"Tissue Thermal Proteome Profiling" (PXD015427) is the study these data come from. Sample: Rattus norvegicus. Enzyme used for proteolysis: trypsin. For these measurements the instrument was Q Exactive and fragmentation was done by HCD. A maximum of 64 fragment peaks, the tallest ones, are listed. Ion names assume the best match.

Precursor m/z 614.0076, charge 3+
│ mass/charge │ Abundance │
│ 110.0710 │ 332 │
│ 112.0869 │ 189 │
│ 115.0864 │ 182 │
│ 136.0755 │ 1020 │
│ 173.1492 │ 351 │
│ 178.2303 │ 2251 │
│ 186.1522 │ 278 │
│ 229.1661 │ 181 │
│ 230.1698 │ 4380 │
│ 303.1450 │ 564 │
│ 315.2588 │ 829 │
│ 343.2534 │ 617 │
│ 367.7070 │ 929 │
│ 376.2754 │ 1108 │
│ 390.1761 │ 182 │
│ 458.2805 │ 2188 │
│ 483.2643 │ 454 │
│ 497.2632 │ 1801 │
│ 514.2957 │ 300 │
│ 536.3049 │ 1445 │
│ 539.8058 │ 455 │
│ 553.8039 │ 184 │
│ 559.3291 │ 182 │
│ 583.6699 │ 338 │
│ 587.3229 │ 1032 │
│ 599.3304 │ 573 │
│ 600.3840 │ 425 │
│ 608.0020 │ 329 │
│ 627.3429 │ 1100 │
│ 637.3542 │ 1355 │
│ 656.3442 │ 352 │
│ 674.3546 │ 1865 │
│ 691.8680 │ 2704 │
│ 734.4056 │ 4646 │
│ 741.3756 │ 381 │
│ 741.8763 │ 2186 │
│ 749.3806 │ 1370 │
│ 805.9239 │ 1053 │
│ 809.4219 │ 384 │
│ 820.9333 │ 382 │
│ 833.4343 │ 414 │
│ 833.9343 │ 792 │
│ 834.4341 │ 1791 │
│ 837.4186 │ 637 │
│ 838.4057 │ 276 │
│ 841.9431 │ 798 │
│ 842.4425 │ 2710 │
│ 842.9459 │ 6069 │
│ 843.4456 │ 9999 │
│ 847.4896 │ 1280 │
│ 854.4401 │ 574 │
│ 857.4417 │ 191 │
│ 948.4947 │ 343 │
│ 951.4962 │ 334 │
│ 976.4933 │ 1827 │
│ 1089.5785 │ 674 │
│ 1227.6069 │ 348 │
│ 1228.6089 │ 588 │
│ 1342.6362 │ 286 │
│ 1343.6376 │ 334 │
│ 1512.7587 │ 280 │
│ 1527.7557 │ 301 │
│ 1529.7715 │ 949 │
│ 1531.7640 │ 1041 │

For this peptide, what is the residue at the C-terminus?
Lysine [K].

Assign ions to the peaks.
376.2754 (y1 +K(+229.16)), 536.3049 (y2 +C(+57.02)), 637.3542 (y3 +T), 734.4056 (y4 +P), 367.7070 (y4++), 847.4896 (y5 +L), 627.3429 (y8++ +SYR), 691.8680 (y9++ +E), 749.3806 (y10++ +D), 343.2534 (b1 +(+229.16)-I), 458.2805 (b2 +D), 587.3229 (b3 +E), 674.3546 (b4 +S), 837.4186 (b5 +Y), 497.2632 (b6++ +R), 553.8039 (b7++ +L), 656.3442 (b4-H2O), 976.4933 (b6-NH3), 1089.5785 (b7-NH3), 315.2588 (a1), 559.3291 (a3), 809.4219 (a5), 608.0020 (prec-H2O+++), 112.0869 (Imm-R-NH3), 136.0755 (Imm-Y), 230.1698 (intact tag)

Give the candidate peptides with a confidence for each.
(+229.16)-IDESYRLPTC(+57.02)K(+229.16) [confident]

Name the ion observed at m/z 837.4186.
The peak at m/z 837.4186 is the ion b5, which here means the first 5 residues (IDESY), charge 1+.

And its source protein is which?
SEC23-interacting protein (Sec23ip, A6IA18), residues 804 to 814.